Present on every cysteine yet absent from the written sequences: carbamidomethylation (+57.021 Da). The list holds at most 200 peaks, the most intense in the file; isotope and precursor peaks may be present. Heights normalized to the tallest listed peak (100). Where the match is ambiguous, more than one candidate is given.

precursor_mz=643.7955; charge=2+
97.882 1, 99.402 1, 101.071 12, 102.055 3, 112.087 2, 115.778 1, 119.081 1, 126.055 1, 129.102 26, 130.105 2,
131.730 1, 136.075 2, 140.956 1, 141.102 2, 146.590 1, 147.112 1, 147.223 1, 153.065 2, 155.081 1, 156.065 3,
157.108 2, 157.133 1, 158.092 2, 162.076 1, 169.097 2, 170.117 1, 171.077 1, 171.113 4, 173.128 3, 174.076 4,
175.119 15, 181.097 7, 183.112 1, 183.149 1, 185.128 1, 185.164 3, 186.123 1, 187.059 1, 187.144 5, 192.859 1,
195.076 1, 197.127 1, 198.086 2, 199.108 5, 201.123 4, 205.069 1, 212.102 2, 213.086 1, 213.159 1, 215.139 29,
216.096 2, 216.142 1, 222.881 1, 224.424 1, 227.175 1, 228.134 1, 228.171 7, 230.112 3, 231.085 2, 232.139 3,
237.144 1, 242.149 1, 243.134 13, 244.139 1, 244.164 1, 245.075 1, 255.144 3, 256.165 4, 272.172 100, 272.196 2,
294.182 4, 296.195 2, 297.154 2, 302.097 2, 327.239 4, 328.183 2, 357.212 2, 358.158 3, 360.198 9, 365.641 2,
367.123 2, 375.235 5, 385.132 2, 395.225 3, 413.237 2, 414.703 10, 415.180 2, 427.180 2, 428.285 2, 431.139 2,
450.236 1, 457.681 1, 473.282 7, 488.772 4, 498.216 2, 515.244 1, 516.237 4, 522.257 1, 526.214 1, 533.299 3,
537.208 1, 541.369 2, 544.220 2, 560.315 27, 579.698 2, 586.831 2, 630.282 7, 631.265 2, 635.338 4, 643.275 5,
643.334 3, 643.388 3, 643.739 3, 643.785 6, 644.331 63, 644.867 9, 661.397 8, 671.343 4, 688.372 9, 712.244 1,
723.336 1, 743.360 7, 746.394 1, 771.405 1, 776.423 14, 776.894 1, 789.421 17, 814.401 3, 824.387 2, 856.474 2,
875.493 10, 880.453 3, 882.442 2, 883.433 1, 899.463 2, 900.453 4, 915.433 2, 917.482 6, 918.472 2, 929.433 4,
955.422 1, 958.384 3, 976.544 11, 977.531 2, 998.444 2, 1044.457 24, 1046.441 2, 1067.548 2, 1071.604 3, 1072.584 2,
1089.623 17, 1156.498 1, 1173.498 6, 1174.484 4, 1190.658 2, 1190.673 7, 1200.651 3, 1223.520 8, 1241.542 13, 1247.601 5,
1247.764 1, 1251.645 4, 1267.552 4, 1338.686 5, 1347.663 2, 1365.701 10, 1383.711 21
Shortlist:
  IEDS[Formyl]ALNEDPR: 85%
Mods: formylation on S4 | Formula: C52H83N15O23 | Theoretical neutral mass: 1285.5786 Da | Explained intensity: 29% | Bond coverage: 9 of 10 | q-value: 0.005 | Source protein: Putative Surface associated S-layer protein (NCAV_0187, A0A2K5AP30) | Location: 624-634 | Taxon: Candidatus Nitrosocaldus | Neutral mass: 1285.576 Da
Fragment assignments: y(1)+ = 175.119 | y(2)+ = 272.172 | y(4)+ = 516.237 | y(5)+ = 630.282 | y(6)+ = 743.360 | y(7)+ = 814.401 | y(8)+ = 929.433 | y(9)+ = 1044.457 | y(10)+ = 1173.498 | b(2)+ = 243.134 | b(3)+ = 358.158 | b(5)+ = 544.220 | y(1)-H2O+ = 157.108 | y(1)-NH3+ = 158.092 | y(2)-NH3+ = 255.144 | b(5)-H2O+ = 526.214 | a(2)+ = 215.139 | int(DS[Formyl]A) = 302.097 | int(DS[Formyl]AL) = 415.180 | int(EDS[Formyl]A) = 431.139 | immonium E = 102.055 | immonium R-NH3 = 112.087 | a(2)+ isotope = 216.142 | b(2)+ isotope = 244.139

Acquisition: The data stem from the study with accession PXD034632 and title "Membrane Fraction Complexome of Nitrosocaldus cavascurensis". The sample material stems from Candidatus Nitrosocaldus cavascurensis. Conditions of this sample: material: cell membrane fraction; medium: freshwater medium with 1 mM ammonium chloride and 1 mM pyruvate; setting: bioreactor batch culture at 68 °C, pH 7.0; extract: n-dodecyl-beta-D-maltoside solubilized membrane proteins, blue-native PAGE gel bands. Digestion protease: trypsin. MS used: Q Exactive HF. Fragment peaks have been charge-reduced to 1+ wherever their charge could be determined.